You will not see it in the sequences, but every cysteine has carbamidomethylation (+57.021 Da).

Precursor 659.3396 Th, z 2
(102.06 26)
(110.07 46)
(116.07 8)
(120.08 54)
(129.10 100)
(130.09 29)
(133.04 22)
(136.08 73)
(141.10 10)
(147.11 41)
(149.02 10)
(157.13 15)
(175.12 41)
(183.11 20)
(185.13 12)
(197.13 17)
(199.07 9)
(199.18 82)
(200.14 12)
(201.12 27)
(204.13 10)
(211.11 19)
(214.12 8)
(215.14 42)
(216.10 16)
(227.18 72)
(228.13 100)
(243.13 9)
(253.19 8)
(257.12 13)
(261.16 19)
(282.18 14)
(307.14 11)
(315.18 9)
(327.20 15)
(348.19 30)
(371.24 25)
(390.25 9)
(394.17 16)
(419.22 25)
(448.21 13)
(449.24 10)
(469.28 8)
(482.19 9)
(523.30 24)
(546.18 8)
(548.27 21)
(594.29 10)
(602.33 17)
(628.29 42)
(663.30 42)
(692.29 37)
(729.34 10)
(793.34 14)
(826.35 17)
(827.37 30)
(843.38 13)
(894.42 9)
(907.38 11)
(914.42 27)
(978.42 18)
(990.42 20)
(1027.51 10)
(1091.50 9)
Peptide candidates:
1) ILIANTPM[Oxidation]DADK - 0.99
Chemical formula: C56H96N14O20S
Calculated mass: 1316.6646 Da
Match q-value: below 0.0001
Protein match: T-complex protein 1 subunit beta (G4VQK1)
Protein positions: 189-200
Taxon: Schistosoma mansoni
Ion assignments:
ion	m/z
y1	147.11
y4	448.21
y6	692.29
y7	793.34
y8	907.38
y9	978.42
y10	1091.50
b2	227.18
y1-H2O	129.10
y1-NH3	130.09
y6-CH4SO	628.29
y7-CH4SO	729.34
y8-CH4SO	843.38
y9-CH4SO	914.42
y10-CH4SO	1027.51
a2	199.18
internal PM[Oxidation]DAD	546.18

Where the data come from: Origin (species): Schistosoma mansoni. Conditions of this sample: material: male posterior third (back end); time: adult, 45 days after mouse infection; sex: male. Enzyme used for proteolysis: trypsin.